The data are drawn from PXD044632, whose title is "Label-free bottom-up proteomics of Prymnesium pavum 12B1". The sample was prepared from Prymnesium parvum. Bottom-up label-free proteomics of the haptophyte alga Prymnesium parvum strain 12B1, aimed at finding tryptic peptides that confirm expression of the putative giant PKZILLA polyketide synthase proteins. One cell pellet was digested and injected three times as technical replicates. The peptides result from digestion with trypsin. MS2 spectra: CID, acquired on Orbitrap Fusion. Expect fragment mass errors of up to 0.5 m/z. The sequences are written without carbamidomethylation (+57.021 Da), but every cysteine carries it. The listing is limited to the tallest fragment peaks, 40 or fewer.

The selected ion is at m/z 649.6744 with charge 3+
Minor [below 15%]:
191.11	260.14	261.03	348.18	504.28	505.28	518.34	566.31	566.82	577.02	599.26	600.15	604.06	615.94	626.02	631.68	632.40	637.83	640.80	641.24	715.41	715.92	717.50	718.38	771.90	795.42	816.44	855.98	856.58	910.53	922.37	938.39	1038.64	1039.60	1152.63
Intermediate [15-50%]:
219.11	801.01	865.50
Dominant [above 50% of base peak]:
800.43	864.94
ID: AFEGLQAVGDKLNQLSEK, 99%
Theoretical neutral mass: 1946.0109 Da | Share of listed intensity explained: 62% | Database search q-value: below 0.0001 | From protein: SecA DEAD-like N-terminal domain-containing protein (AB1Y20_003044, A0AB34J9Q0) | Protein positions: 2630-2647 | Precursor neutral mass: 1946.001 Da | Residues the ladder does not order: A1-F2, Q6-A7, G9-L12, N13-K18
Assignments:
| m/z | ion |
|---|---|
| 191.11 | a(2) |
| 219.11 | b(2) |
| 348.18 | b(3) |
| 518.34 | b(5) |
| 566.31 | y(10)^2 |
| 715.41 | y(13)^2 |
| 717.50 | b(7) |
| 718.38 | y(6) |
| 771.90 | y(14)^2 |
| 800.43 | y(15)^2 |
| 816.44 | b(8) |
| 855.98 | y(16)-18^2 |
| 864.94 | y(16)^2 |